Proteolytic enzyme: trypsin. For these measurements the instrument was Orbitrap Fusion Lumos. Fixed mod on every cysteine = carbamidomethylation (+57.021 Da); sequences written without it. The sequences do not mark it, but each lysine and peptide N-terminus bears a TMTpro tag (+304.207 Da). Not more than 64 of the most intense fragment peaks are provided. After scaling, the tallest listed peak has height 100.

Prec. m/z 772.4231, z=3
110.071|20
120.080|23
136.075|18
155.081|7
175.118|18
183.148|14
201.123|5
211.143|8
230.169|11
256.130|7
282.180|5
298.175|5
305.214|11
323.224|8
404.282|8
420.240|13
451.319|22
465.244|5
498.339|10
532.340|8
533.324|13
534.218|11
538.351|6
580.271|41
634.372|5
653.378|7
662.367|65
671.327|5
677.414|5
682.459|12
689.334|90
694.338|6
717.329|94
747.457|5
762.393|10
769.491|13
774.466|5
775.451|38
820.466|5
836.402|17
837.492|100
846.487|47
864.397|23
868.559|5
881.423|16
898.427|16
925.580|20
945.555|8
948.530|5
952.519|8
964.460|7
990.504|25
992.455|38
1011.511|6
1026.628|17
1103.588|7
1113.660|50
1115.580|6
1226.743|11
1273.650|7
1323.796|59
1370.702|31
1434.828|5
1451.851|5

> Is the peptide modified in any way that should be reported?
Nope.

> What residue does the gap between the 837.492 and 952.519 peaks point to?
Between the peaks lies a gap of 115.027, matching aspartate (D), for which the residue mass is 115.027.

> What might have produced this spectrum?
DLELAVPGTYDPNQPIIR
Match confidence: 0.99

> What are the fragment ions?
175.118: y1 +R, 498.339: y4 +PII, 837.492: y7 +PNQ, 952.519: y8 +D, 1115.580: y9 +Y, 1273.650: y11 +GT, 1370.702: y12 +P, 420.240: b1 +D, 533.324: b2 +L, 662.367: b3 +E, 775.451: b4 +L, 846.487: b5 +A, 945.555: b6 +V, 820.466: y7-17, 762.393: y14-17(2+), 634.372: a3, 747.457: a4, 256.130: internal-PGT, 534.218: internal-PGTYD, 136.075: imm Y, 305.214: cleaved tag

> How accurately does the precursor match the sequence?
m/z calculated: 772.4237. Resulting error: -0.8 ppm.

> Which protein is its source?
Serine/threonine-protein kinase mTOR (Mtor, Q9JLN9), residues 2135 to 2152.

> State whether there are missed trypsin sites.
Count: 0.